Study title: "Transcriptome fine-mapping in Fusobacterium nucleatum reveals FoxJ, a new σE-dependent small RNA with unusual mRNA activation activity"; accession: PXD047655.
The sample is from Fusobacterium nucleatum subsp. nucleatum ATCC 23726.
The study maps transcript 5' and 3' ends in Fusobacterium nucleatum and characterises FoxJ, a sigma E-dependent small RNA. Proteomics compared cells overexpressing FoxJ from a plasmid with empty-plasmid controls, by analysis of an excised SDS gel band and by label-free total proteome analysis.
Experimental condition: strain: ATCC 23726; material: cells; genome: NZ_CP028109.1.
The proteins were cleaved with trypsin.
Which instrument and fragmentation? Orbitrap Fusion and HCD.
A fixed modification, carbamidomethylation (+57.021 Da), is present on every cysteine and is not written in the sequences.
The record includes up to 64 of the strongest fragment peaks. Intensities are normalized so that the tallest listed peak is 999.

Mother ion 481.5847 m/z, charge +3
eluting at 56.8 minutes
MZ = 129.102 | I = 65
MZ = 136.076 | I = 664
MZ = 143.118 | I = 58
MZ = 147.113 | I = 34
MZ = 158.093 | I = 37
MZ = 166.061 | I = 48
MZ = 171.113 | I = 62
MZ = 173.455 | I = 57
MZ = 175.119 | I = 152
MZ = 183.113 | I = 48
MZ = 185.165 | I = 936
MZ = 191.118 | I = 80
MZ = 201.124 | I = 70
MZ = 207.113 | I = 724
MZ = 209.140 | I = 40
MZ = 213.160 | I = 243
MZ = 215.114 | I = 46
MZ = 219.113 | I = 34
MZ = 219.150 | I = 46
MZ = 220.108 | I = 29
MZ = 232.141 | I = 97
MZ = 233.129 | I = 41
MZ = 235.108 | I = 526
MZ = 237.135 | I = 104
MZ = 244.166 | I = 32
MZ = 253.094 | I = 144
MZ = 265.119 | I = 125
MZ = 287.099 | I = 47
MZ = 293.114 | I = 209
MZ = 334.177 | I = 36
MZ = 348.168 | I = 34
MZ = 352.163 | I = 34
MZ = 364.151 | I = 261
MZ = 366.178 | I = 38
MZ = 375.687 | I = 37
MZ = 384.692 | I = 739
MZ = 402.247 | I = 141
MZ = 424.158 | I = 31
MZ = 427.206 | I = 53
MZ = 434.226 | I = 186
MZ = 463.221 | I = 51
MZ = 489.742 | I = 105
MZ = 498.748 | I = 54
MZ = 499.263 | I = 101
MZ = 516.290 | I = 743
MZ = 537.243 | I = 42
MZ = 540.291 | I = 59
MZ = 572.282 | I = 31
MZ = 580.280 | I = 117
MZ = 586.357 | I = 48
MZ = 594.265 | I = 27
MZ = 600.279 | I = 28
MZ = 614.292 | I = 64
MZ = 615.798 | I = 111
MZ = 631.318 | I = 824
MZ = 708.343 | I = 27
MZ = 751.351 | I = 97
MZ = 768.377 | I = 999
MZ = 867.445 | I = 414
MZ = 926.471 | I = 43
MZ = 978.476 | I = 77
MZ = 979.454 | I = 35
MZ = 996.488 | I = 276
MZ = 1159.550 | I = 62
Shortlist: {"IVAYEVHDNGIGR": "99%"}
PTMs: none
Formula: C63H99N19O20
Calculated mass: 1441.7314 Da
Explained intensity: 91%
Backbone bonds with an ion: 10 of 12
From protein: Alkyl hydroperoxide reductase C (ahpC, D5RDF0)
Order taken from the database: I1-V2, G10-I11
Fragment ions:
136.076 → Y immonium
143.118 → internal VA-CO
158.093 → y1-NH3
171.113 → internal VA
175.119 → y1
185.165 → a2
207.113 → internal AY-CO
209.140 → internal VH-CO
213.160 → b2
215.114 → y2-NH3
232.141 → y2
235.108 → internal AY
237.135 → internal VH
253.094 → internal HD
265.119 → internal YE-CO
287.099 → internal DNG
293.114 → internal YE
334.177 → internal VAY
348.168 → internal EVH-H2O
352.163 → internal VHD
364.151 → internal AYE
366.178 → internal EVH
375.687 → y7-H2O 2+
384.692 → y7 2+
402.247 → y4
424.158 → internal HDNG
434.226 → y8 2+
463.221 → internal VAYE
489.742 → y9-H2O 2+
498.748 → y9 2+
499.263 → y5-NH3
516.290 → y5
580.280 → y10 2+
614.292 → y6-NH3
615.798 → y11 2+
631.318 → y6
751.351 → y7-NH3
768.377 → y7
867.445 → y8
978.476 → y9-H2O
979.454 → y9-NH3
996.488 → y9
1159.550 → y10